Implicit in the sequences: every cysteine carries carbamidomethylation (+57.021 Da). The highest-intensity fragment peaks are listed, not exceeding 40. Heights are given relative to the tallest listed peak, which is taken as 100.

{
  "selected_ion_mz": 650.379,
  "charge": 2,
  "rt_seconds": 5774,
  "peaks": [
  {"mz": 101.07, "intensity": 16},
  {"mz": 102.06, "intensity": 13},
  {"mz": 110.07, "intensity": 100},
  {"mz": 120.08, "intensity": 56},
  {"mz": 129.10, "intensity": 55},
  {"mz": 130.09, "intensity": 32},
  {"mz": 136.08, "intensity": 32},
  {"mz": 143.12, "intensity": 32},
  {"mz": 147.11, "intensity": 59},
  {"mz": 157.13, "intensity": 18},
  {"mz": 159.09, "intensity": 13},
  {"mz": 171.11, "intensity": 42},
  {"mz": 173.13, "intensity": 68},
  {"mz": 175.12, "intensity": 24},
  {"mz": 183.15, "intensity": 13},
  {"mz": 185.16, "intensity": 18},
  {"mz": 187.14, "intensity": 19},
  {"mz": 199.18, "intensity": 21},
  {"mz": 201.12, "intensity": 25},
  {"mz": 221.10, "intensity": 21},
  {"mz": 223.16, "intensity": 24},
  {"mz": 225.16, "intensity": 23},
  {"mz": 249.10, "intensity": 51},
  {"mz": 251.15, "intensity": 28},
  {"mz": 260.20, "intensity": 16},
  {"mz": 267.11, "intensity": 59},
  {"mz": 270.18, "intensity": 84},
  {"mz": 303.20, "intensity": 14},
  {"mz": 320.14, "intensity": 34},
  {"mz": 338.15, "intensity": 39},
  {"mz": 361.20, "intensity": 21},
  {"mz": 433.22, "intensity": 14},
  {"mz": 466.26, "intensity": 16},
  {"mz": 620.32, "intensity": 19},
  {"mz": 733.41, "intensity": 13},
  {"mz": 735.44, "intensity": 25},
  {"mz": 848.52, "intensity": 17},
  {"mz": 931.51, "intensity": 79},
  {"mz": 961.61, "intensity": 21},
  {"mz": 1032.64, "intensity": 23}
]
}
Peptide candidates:
1) GLVVPTLGTDSLK (almost certain, 98%)
Mods: none
Molecular formula: C58H102N14O19
Source protein: Bridge-like lipid transfer protein family member 3B (bltp3b, A0A8C4IVL5)
Precursor neutral mass: 1298.743 Da
What each peak is: 270.18 b3 | 931.51 y9 | 147.11 y1 | 129.10 y1-18 | 171.11 b2 | 130.09 y1-17 | 143.12 a2 | 620.32 y6 | 466.26 y9^2 | 260.20 y2 | 733.41 y7
Likely also present: EHALLAFTLGVK [z=2] - 267.11 b2 | 303.20 y3 | 338.15 b3 | 735.44 y7 | 848.52 y8 | 961.61 y9 | 1032.64 y10

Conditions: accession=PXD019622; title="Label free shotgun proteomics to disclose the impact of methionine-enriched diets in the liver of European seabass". In terms of species, the sample is from Dicentrarchus labrax. Sample conditions: material: liver; time: 85 days of feeding. Protein digestion was performed with trypsin. Spectrometer: Q Exactive.